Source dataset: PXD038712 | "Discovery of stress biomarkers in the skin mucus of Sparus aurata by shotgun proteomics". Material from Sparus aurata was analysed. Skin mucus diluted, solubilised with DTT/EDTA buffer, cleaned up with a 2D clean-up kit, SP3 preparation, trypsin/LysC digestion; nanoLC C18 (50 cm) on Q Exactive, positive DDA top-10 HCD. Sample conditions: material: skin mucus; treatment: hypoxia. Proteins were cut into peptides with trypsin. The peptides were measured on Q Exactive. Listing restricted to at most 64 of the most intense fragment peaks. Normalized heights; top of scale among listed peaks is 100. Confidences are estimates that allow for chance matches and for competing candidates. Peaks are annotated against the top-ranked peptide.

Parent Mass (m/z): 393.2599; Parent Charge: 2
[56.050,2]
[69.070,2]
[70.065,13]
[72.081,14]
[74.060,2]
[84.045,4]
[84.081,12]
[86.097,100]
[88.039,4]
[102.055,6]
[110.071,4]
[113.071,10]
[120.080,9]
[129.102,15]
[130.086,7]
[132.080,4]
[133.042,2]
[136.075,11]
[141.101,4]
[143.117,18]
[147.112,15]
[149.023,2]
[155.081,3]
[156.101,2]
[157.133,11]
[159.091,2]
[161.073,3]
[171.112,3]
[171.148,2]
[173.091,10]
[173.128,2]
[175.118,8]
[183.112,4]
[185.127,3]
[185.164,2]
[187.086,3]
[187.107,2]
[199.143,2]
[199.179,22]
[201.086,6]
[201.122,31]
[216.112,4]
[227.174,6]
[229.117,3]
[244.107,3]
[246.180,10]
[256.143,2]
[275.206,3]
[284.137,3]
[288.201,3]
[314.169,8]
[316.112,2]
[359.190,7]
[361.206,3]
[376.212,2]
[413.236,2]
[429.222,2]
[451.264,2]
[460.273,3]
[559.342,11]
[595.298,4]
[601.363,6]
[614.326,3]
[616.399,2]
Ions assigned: y1 (147.112), y2 (246.180), y3 (361.206), y4 (460.273), y5 (559.342), b2 (227.174), y1-H2O (129.102), y1-NH3 (130.086), a2 (199.179), int VV-CO (171.148), int VV (199.143), int VVD (314.169), int VVDV (413.236), V immonium (72.081), K-NH3 immonium (84.081), L/I immonium (86.097), D immonium (88.039)
Peptide candidates: {"LIVVDVK": 0.98}
Mods: none
Chemical formula: C37H68N8O10
Error: -0.8 ppm
Matched intensity: 50%
Cleavages seen: 5 of 6
Source protein: Epithelial cell adhesion molecule (EPCAM, A0A671V6T6)
Neutral mass: 784.505 Da
Residues whose order the peaks leave open: none